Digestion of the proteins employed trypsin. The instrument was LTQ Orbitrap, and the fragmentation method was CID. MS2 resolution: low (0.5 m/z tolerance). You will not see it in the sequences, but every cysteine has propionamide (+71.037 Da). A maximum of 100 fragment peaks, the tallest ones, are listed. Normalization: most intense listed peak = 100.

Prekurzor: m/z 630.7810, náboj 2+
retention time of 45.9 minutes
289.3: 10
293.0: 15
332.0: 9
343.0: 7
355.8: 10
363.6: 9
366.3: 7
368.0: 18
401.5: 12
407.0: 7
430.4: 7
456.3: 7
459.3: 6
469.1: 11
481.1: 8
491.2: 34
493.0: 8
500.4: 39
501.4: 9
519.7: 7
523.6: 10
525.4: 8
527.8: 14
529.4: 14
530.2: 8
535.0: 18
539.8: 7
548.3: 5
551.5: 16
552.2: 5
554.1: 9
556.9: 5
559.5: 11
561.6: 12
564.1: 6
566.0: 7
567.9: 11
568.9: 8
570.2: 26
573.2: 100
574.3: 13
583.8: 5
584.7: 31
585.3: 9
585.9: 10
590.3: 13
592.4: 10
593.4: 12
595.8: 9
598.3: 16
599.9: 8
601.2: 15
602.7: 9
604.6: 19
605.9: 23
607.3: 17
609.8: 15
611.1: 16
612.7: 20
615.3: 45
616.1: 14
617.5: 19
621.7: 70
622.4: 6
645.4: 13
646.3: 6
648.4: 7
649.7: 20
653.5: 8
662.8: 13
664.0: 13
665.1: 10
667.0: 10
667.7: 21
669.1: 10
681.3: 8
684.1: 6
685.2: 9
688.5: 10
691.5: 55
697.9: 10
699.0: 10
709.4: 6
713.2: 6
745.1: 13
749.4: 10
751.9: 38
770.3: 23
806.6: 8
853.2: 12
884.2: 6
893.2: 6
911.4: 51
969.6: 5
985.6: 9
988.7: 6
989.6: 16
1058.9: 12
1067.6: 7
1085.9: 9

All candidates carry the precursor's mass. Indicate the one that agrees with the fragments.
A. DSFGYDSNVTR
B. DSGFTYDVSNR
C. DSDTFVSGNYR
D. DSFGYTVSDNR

D fits best.

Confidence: 99%
Fragment annotation: [(289.3, "y(2)"), (332.0, "b(3)-18"), (407.0, "b(4)"), (456.3, "y(8)^2"), (491.2, "y(4)"), (552.2, "b(5)-18"), (570.2, "b(5)"), (573.2, "y(10)^2"), (590.3, "y(5)"), (621.7, "precursor-18^2"), (691.5, "y(6)"), (770.3, "b(7)"), (911.4, "y(8)")]